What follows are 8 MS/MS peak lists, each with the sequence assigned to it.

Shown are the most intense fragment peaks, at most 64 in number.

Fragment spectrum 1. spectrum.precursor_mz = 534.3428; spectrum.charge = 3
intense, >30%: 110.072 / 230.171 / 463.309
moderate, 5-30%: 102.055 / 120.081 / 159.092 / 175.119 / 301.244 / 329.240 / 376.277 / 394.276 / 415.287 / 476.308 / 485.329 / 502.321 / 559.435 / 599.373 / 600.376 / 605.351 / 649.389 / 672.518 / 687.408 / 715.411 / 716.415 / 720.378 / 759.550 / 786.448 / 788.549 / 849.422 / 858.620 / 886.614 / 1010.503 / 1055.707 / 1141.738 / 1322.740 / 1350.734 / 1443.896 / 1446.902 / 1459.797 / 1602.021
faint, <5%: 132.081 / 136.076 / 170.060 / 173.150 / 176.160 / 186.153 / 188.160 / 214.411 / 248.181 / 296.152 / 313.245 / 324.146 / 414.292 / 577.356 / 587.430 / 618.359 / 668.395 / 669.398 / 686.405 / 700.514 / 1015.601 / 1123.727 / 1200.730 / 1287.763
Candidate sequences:
* [TMT6plex]-K[TMT6plex]LSVPASVVSR: fairly confident, 90%
Mods: a TMT 6/10/11-plex tag on the N-terminus and a TMT 6/10/11-plex tag on K1
Calculated mass: 1600.0078 Da
Precursor error: -0.7 ppm
Bonds covered: 7 of 10
Observed mass: 1600.007 Da
Peak identities: y1 at 175.119, whole tag at 230.171, b3(2+) at 394.276, a1 at 559.435, b1 at 587.430, y6 at 618.359, a2 at 672.518, b2 at 700.514, y7 at 715.411, a3 at 759.550, a4 at 858.620, b4 at 886.614, b7-18 at 1123.727, b7 at 1141.738

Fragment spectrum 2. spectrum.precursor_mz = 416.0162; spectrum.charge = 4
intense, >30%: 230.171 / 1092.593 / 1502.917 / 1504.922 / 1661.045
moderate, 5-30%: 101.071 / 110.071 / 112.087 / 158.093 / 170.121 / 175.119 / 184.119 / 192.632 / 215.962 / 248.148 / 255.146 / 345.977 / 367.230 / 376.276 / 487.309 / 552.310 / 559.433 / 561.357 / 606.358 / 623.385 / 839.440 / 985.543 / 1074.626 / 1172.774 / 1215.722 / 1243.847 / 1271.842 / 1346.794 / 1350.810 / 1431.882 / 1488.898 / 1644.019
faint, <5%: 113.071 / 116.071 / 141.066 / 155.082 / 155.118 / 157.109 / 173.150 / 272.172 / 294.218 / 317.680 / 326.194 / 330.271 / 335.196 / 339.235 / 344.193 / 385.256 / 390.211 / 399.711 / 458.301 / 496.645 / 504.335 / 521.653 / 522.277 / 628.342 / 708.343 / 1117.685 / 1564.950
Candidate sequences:
* [TMT6plex]-K[TMT6plex]NK[TMT6plex]NVTNR: fairly confident, 90%
Mods: a TMT 6/10/11-plex tag on the N-terminus, a TMT 6/10/11-plex tag on K1 and a TMT 6/10/11-plex tag on K3
Calculated mass: 1660.0353 Da
Precursor error: +0.3 ppm
Bonds covered: 5 of 7
Observed mass: 1660.036 Da
Peak identities: immonium R-17 at 112.087, y1-18 at 157.109, y1-17 at 158.093, y1 at 175.119, whole tag at 230.171, b1(2+) at 294.218, y3 at 390.211, b6(3+) at 458.301, a1 at 559.433, y7 at 1074.626, b4 at 1172.774, a5 at 1243.847, b5 at 1271.842, prec at 1661.045

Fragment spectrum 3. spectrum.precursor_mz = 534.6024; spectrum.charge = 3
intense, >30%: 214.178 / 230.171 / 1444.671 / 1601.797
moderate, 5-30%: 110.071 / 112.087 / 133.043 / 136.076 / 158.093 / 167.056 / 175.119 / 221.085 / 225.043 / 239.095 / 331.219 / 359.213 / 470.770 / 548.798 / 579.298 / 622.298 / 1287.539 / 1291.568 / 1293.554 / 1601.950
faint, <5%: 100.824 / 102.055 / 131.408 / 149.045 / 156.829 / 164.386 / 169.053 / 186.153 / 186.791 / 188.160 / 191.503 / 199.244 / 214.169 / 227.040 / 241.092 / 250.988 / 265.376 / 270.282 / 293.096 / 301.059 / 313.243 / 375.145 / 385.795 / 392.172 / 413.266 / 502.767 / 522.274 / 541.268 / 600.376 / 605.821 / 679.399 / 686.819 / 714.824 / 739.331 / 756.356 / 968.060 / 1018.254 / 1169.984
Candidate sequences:
* [TMT6plex]-EYGC[Carbamidomethyl]K[TMT6plex]NC[Carbamidomethyl]GR: confident, 99%
Mods: a TMT 6/10/11-plex tag on the N-terminus, carbamidomethylation on C4, a TMT 6/10/11-plex tag on K5 and carbamidomethylation on C7
Calculated mass: 1600.7856 Da
Precursor error: -0.1 ppm
Bonds covered: 7 of 8
Observed mass: 1600.785 Da
Peak identities: immonium E at 102.055, immonium R-17 at 112.087, immonium C(cam) at 133.043, immonium Y at 136.076, y1-17 at 158.093, y1 at 175.119, whole tag at 230.171, a1 at 331.219, b1 at 359.213, y3-17 at 375.145, y3 at 392.172, b2 at 522.274, b5(2+) at 548.798, b3 at 579.298, b6(2+) at 605.821, y8(2+) at 622.298, b4 at 739.331, prec at 1601.797

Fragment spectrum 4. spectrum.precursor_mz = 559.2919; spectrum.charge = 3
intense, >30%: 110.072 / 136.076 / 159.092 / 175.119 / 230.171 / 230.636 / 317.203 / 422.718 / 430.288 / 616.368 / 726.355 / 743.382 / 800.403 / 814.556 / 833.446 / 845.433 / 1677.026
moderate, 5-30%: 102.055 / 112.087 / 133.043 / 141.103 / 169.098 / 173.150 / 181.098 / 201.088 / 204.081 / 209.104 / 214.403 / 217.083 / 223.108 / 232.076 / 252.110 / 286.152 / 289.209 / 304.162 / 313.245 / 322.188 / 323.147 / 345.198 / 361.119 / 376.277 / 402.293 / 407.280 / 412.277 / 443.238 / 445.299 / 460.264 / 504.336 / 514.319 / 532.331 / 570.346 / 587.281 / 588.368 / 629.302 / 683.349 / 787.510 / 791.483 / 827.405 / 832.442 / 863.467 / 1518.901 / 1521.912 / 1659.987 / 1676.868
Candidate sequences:
* [TMT6plex]-SIWTDTPADRER: confident, 99%
Mods: a TMT 6/10/11-plex tag on the N-terminus
Calculated mass: 1674.8528 Da
Precursor error: +0.6 ppm
Bonds covered: 8 of 11
Observed mass: 1674.854 Da
Peak identities: immonium E at 102.055, immonium R-17 at 112.087, immonium W at 159.092, y1 at 175.119, whole tag at 230.171, y3(2+) at 230.636, y2-18 at 286.152, a1 at 289.209, y2 at 304.162, b1 at 317.203, a2 at 402.293, b2-18 at 412.277, y7(2+) at 422.718, b2 at 430.288, y3-17 at 443.238, y3 at 460.264, a3 at 588.368, b3 at 616.368, y5-17 at 629.302, y6-17 at 726.355, y6 at 743.382, y7-17 at 827.405, b5 at 832.442

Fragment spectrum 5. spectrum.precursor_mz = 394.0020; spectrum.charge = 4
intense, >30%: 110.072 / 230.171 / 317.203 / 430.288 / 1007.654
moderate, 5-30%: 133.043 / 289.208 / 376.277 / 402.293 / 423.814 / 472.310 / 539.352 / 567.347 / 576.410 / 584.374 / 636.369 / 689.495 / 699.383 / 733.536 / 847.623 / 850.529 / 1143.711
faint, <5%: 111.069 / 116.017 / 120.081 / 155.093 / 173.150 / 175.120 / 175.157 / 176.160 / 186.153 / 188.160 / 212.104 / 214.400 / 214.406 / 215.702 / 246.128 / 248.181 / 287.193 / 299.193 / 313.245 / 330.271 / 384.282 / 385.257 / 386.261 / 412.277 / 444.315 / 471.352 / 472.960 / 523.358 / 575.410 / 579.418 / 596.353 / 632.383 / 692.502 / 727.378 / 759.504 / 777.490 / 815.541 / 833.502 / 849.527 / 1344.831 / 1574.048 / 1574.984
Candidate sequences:
* [TMT6plex]-SLHC[Carbamidomethyl]LK[TMT6plex]K[TMT6plex]: confident, 99%
Mods: a TMT 6/10/11-plex tag on the N-terminus, carbamidomethylation on C4, a TMT 6/10/11-plex tag on K6 and a TMT 6/10/11-plex tag on K7
Calculated mass: 1571.9790 Da
Precursor error: -0.1 ppm
Bonds covered: 6 of 6
Observed mass: 1571.979 Da
Peak identities: immonium H at 110.072, immonium C(cam) at 133.043, whole tag at 230.171, a1 at 289.208, b1 at 317.203, y1 at 376.277, a2 at 402.293, b2-18 at 412.277, y3(2+) at 423.814, b2 at 430.288, int LK[TMT6plex] at 471.352, a3 at 539.352, b3 at 567.347, a4 at 699.383, b4 at 727.378, y2 at 733.536, y5 at 1143.711

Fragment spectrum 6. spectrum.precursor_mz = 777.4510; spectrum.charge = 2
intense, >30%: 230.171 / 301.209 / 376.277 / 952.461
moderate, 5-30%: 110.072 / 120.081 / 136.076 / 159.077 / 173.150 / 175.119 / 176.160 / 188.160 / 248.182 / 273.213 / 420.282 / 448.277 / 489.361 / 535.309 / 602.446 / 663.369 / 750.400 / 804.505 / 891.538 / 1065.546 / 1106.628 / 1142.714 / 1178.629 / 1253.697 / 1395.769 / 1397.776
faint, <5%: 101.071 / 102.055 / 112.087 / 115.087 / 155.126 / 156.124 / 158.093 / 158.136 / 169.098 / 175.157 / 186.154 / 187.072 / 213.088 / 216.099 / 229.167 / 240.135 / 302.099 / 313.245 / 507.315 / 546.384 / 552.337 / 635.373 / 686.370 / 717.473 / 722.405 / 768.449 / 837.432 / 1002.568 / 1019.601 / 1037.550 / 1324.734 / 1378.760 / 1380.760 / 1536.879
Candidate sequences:
* [TMT6plex]-AFSQSSDLIK[TMT6plex]: confident, 99%
Mods: a TMT 6/10/11-plex tag on the N-terminus and a TMT 6/10/11-plex tag on K10
Calculated mass: 1552.8867 Da
Precursor error: +0.5 ppm
Bonds covered: 9 of 9
Observed mass: 1552.887 Da
Peak identities: immonium Q at 101.071, immonium F at 120.081, int SQ at 216.099, whole tag at 230.171, a1 at 273.213, b1 at 301.209, y1 at 376.277, a2 at 420.282, b2 at 448.277, y2 at 489.361, a3 at 507.315, b3 at 535.309, y3 at 602.446, a4 at 635.373, b4 at 663.369, y4 at 717.473, a5 at 722.405, b5 at 750.400, prec-18(2+) at 768.449, y5 at 804.505, b6 at 837.432, y6 at 891.538, b7 at 952.461, y7-17 at 1002.568, y7 at 1019.601, a8 at 1037.550, b8 at 1065.546, y8 at 1106.628, b9 at 1178.629, y9 at 1253.697

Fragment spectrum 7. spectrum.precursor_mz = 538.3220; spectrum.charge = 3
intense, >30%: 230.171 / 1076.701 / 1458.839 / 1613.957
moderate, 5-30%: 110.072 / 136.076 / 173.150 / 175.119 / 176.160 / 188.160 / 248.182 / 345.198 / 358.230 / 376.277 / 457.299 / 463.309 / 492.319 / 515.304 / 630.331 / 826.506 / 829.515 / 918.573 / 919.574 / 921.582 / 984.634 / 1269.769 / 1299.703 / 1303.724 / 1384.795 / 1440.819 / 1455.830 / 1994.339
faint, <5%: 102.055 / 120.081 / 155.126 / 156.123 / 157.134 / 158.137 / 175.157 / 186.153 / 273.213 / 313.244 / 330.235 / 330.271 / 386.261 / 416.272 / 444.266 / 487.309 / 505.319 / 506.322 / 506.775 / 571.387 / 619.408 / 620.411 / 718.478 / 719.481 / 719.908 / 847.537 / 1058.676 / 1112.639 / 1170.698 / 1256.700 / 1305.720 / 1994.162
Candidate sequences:
* [TMT6plex]-DVADYK[TMT6plex]SK[TMT6plex]: fairly confident, 90%
Mods: a TMT 6/10/11-plex tag on the N-terminus, a TMT 6/10/11-plex tag on K6 and a TMT 6/10/11-plex tag on K8
Calculated mass: 1611.9441 Da
Precursor error: +0.1 ppm
Bonds covered: 6 of 7
Observed mass: 1611.944 Da
Peak identities: immonium Y at 136.076, whole tag at 230.171, b1 at 345.198, y1 at 376.277, a2 at 416.272, b2 at 444.266, y2 at 463.309, a3 at 487.309, y4(2+) at 492.319, b3 at 515.304, b4 at 630.331

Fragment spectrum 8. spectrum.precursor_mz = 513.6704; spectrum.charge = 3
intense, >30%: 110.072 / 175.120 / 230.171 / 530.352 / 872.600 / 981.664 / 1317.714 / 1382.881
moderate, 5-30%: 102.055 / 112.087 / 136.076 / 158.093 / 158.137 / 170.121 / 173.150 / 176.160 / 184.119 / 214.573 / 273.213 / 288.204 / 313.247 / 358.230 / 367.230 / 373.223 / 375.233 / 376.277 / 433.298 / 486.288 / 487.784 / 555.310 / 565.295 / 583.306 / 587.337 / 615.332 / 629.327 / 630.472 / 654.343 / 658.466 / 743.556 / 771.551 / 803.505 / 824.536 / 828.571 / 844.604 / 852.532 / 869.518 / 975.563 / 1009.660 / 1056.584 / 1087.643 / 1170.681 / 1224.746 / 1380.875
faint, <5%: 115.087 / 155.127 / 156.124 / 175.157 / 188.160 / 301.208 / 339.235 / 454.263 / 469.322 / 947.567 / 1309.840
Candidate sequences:
* [TMT6plex]-AK[TMT6plex]LTHPGK[TMT6plex]: confident, 99%
Mods: a TMT 6/10/11-plex tag on the N-terminus, a TMT 6/10/11-plex tag on K2 and a TMT 6/10/11-plex tag on K8
Calculated mass: 1537.9913 Da
Precursor error: -1.2 ppm
Bonds covered: 7 of 7
Observed mass: 1537.989 Da
Peak identities: immonium H at 110.072, whole tag at 230.171, a1 at 273.213, b1 at 301.208, y1 at 376.277, y2 at 433.298, y3 at 530.352, a2 at 630.472, b2 at 658.466, a3 at 743.556, b3 at 771.551, a4 at 844.604, b4 at 872.600, a5 at 981.664, b5 at 1009.660

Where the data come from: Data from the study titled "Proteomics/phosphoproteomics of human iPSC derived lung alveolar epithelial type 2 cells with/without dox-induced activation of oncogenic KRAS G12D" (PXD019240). The analysed material came from Homo sapiens. Digested with trypsin. Instrument for these spectra: Q Exactive HF-X. Fragment m/z values are singly charged equivalents where a charge could be assigned, and as recorded otherwise.